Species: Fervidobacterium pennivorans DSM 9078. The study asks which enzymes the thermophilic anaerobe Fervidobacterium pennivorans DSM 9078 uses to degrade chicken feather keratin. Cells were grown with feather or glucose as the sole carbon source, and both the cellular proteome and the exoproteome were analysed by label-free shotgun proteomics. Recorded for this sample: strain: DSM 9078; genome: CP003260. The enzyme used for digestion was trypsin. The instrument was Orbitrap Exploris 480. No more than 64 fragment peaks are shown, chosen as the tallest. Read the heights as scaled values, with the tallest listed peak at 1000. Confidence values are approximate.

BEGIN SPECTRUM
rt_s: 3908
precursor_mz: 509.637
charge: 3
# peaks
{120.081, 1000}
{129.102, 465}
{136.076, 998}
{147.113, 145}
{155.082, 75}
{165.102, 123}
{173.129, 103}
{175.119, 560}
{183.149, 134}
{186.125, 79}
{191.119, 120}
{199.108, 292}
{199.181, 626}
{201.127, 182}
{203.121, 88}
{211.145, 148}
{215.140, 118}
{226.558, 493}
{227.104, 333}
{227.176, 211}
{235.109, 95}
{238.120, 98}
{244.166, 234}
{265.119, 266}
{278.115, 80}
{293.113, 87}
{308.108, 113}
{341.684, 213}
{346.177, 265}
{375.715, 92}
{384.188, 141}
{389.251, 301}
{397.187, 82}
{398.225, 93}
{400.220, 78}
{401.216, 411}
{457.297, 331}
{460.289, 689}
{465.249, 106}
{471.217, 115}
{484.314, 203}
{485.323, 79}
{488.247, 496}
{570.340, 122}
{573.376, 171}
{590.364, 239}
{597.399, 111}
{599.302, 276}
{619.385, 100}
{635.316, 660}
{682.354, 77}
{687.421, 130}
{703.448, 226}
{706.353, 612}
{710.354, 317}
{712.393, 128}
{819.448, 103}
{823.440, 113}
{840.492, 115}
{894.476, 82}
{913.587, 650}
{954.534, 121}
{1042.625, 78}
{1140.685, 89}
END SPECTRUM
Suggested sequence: KLEILNENIATLR (prob. 99%)
Intensity explained: 17%; Backbone bonds with an ion: 7 of 12; From protein: Chromosome partition protein Smc (smc, H9UEK4); Species: Fervidobacterium pennivorans; Stretches of unproven order: K1-I4, N6-E7, T11-L12
Annotation: 460.289 is y4; 175.119 is y1; 389.251 is y3; 484.314 is b4; 573.376 is y5; 687.421 is y6; 954.534 is b8; 840.492 is b7; 597.399 is b5; 186.125 is y3-18^2+; 400.220 is y7-17^2+
Likely also present: VGKDFYLAFSPER, charge 3, m/z 510.27; its peaks: 401.216 is y3; 488.247 is y4; 635.316 is y5; 706.353 is y6; 710.354 is b6; 823.440 is b7; 894.476 is b8